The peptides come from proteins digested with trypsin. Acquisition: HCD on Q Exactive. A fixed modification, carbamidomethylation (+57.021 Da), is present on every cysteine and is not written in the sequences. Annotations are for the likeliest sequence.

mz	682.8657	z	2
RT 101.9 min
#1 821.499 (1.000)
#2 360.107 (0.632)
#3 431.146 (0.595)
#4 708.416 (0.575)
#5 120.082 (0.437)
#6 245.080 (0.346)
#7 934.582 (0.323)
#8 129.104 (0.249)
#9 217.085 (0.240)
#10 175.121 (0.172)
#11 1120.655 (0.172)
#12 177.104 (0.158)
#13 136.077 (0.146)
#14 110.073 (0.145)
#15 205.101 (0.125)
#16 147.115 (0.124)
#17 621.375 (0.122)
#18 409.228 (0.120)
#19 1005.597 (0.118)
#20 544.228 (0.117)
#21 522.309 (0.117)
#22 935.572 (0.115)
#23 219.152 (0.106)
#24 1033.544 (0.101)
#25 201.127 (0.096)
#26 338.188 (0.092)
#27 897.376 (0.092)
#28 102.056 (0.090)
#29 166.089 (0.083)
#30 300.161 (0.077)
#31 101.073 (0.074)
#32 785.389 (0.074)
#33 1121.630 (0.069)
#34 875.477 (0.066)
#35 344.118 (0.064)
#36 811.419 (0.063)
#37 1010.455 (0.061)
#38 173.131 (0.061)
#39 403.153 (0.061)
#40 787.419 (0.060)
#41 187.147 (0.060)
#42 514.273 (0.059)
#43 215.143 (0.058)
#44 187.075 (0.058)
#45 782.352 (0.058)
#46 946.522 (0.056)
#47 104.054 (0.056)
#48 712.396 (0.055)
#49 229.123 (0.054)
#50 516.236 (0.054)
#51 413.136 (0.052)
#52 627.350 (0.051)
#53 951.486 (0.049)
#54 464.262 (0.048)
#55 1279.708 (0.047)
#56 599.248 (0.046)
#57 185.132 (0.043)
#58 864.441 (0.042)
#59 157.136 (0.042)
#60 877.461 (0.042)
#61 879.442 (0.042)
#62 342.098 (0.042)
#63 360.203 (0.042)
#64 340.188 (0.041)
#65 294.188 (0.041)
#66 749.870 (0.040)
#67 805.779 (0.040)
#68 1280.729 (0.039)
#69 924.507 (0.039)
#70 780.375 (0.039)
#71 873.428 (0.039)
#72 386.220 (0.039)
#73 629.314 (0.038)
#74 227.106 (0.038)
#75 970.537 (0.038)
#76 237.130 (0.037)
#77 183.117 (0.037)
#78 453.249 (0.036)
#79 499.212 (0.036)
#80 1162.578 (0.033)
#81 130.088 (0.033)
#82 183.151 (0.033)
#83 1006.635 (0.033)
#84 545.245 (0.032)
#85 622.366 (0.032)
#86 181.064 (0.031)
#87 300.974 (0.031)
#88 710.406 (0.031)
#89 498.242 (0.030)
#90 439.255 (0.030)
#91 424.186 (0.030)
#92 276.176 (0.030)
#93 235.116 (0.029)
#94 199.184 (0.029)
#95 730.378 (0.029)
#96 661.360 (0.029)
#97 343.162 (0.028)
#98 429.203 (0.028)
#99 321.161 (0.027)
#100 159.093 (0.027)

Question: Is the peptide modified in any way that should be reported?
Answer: No, none to report.

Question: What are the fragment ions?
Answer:
102.056  imm E
136.077  imm Y
157.136  AI-28 internal
173.131  IS-28 internal
175.121  y1
185.132  AI internal
187.075  DA internal
201.127  IS internal
217.085  a2
245.080  b2
300.161  DAI internal
321.161  y2-17
338.188  y2
342.098  b3-18
360.107  b3
403.153  a4
409.228  y3
413.136  b4-18
429.203  EDAI internal
431.146  b4
516.236  a5
522.309  y4
544.228  b5
621.375  y5
708.416  y6
821.499  y7
934.582  y8
1005.597  y9
1120.655  y10

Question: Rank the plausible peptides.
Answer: DEDAIISVLAYR (0.99)

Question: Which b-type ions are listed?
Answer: b2, b3, b4 and b5.

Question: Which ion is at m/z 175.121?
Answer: The ion observed at m/z 175.121 is y1. It represents the last residue (R), charge 1+.

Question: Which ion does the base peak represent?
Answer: m/z: 821.499 | Ion: y7 | Description: the last 7 residues (ISVLAYR), charge 1+

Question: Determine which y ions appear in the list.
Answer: y1, y2, y3, y4, y5, y6, y7, y8, y9 and y10.